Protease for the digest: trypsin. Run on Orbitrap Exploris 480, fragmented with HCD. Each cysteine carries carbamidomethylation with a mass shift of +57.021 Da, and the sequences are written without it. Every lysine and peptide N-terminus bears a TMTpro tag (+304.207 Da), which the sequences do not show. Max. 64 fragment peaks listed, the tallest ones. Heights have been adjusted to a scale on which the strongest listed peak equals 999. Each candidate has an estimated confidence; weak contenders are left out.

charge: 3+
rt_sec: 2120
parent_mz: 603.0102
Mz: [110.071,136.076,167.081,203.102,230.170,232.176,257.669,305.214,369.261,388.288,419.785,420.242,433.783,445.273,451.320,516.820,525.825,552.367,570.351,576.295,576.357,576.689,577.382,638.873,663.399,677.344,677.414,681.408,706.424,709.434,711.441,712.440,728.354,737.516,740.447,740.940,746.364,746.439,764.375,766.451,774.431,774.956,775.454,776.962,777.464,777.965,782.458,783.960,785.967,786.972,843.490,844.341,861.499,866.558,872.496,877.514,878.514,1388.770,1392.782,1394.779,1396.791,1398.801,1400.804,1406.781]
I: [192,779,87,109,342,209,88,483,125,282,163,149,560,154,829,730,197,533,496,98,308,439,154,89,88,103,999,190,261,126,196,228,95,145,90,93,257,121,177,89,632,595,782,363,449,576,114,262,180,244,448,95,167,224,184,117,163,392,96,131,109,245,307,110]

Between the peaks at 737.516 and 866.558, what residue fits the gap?
Gap: 129.042 | Match: glutamate (E) | Residue mass: 129.043

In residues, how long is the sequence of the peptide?
A total of 7 residues.

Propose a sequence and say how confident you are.
KEPS(ph)PEK - 95%

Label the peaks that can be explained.
y1 +K = 451.320 | y3 +PE = 677.414 | b1 +K = 737.516 | b1(2+) = 369.261 | b2 +E = 866.558 | b2(2+) = 433.783 | y4-98 = 746.439 | y5-98 = 843.490 | b4-98(2+) = 516.820 | p-98(3+) = 570.351 | intact tag = 305.214